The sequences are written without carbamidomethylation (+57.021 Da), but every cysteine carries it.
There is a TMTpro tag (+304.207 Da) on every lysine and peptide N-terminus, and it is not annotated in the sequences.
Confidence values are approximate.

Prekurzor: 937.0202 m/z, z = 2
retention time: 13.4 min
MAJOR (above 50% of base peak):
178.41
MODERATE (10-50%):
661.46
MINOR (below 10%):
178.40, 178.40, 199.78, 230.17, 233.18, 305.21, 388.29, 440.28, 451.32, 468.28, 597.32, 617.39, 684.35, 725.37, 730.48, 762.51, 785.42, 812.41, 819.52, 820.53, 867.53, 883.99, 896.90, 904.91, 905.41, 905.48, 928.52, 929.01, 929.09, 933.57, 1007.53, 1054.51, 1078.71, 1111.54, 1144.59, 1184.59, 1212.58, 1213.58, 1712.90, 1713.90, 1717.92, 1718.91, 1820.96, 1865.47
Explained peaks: 305.21 = whole tag; 440.28 = a1; 451.32 = y1; 468.28 = b1; 597.32 = b2; 661.46 = y3; 684.35 = b3; 762.51 = y4; 812.41 = b4; 819.52 = y5; 933.57 = y6; 1054.51 = b6; 1111.54 = b7; 1184.59 = a8; 1212.58 = b8
Best match: YESQQNGTPLK [very strong]
Calculated monoisotopic mass: 1872.0238 Da
Organism: Homo sapiens

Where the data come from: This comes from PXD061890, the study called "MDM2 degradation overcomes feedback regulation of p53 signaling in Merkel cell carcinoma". The sample was prepared from Homo sapiens. Cells lysed in 8 M urea/EPPS, reduced (TCEP), alkylated (iodoacetamide), methanol-chloroform precipitated, trypsin digested, TMT labelled and fractionated; analysed on Orbitrap Fusion Lumos. Digestion of the proteins employed trypsin. Fragmentation: HCD; instrument: Orbitrap Fusion Lumos.